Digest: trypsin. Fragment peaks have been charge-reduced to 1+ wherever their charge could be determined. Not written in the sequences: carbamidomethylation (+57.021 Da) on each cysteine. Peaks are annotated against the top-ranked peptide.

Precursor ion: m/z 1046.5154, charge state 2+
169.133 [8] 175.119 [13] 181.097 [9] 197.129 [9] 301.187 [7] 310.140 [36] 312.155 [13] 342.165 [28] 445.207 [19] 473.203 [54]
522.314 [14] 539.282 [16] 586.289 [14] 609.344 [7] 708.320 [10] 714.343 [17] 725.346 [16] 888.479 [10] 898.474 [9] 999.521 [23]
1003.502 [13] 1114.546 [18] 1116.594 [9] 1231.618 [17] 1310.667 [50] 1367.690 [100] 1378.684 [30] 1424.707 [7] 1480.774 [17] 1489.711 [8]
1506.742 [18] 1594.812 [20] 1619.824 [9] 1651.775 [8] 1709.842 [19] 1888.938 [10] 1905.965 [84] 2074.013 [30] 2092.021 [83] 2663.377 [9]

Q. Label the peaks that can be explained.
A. 175.119 is y1; 522.314 is y4; 609.344 is y5; 898.474 is y8; 999.521 is y9; 1114.546 is y10; 1310.667 is y12; 1367.690 is y13; 1480.774 is y14; 1594.812 is y15; 1709.842 is y16; 1905.965 is y18; 725.346 is b7; 1888.938 is y18-NH3; 708.320 is b7-NH3; 2092.021 is p; 169.133 is internal PV-CO; 197.129 is internal PV; 312.155 is internal PVD; 539.282 is internal PVDNL

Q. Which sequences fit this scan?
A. GEPVDNLGPVDTSTTSPIHR
Match confidence: 99%

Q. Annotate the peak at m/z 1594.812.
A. The annotation at m/z 1594.812 is y15, which stands for the last 15 residues (NLGPVDTSTTSPIHR), charge 1+.

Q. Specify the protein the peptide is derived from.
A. ATP synthase subunit beta, chloroplastic (atpB, Q3C1J5, Nicotiana sylvestris), residues 115 to 134; number of other genes with the same peptide: 1.

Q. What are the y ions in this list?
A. y1, y4, y5, y8, y9, y10, y12, y13, y14, y15, y16 and y18.

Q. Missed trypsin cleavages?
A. No site was missed.